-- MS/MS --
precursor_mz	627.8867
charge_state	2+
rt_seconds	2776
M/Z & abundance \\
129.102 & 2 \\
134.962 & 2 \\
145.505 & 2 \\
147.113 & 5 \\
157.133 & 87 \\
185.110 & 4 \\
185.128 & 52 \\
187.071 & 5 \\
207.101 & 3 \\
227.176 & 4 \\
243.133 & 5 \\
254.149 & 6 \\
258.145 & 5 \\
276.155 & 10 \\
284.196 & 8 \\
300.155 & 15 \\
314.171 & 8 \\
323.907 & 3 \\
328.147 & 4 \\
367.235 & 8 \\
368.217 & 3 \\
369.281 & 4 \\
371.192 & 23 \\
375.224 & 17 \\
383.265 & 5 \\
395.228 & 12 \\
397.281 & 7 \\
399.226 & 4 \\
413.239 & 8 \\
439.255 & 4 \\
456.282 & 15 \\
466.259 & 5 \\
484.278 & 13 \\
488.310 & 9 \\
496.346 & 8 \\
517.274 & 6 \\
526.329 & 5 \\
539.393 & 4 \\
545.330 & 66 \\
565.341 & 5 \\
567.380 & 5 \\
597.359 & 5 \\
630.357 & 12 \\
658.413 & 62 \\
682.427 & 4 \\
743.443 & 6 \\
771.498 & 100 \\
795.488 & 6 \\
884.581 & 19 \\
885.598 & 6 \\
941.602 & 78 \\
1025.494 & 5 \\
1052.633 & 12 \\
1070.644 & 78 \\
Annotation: y1 (147.11), y2 (276.16), y3 (375.22), y4 (488.31), y5 (545.33), y6 (658.41), y7 (771.50), y8 (884.58), y9 (941.60), y10 (1070.64), b2 (185.13), b3 (314.17), b4 (371.19), b5 (484.28), b6 (597.36), y1-18 (129.10), y2-18 (258.15), y10-18 (1052.63), a2 (157.13), a5 (456.28), int EG (187.07), int IL (227.18), int LE (243.13), int GIL (284.20), int LEG (300.16), int LGLV (383.27), int GILL (397.28), int GLVE (399.23), int LEGI (413.24)
Peptide call: ALEGILLGLVEK
P(correct): 0.99
PTMs: none
Precursor mass error: -0.5 ppm
Intensity explained: 85%
Backbone bonds with an ion: 10 of 11
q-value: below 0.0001
From protein: Uncharacterized protein (FEAC_22270, A0A0D8FRX5)
Organism: Ferrimicrobium acidiphilum

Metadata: The sample material stems from Ferrimicrobium acidiphilum DSM 19497. The sample: strain: DSM 19497; material: cells. The peptides come from proteins digested with trypsin. Instrument used: Orbitrap Fusion. Fragmentation used: HCD.